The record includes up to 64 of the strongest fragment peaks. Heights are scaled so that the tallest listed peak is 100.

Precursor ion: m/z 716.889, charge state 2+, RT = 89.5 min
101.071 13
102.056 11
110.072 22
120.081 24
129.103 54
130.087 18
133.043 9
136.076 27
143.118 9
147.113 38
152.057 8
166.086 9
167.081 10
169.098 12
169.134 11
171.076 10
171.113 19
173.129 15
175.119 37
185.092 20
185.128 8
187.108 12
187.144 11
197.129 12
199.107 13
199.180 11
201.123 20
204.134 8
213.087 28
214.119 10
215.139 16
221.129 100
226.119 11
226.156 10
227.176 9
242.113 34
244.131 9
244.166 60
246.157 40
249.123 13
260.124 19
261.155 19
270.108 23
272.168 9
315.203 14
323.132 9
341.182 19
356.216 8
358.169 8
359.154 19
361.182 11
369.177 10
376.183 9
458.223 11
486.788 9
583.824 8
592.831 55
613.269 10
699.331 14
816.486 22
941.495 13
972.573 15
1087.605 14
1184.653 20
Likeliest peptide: TFPDGVTK[+58.0055]TIAPK, probability 70%; alternatively another sequence or form, probability 30%
Ions assigned:
120.081  immonium F
129.103  y1-H2O
130.087  y1-NH3
147.113  y1
221.129  a2
226.156  y2-H2O
244.166  y2
249.123  b2
270.108  int. PDG
315.203  y3
369.177  int. PDGV
486.788  y9(2+)
583.824  y11-H2O(2+)
592.831  y11(2+)
816.486  y7
972.573  y9
1087.605  y10
1184.653  y11

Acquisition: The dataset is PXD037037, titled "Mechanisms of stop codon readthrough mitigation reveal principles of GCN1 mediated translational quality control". Species in the dataset: Caenorhabditis elegans and Homo sapiens. Peptides were generated by digestion with trypsin. The fragmentation method was HCD, and the measurements were made on Q Exactive HF.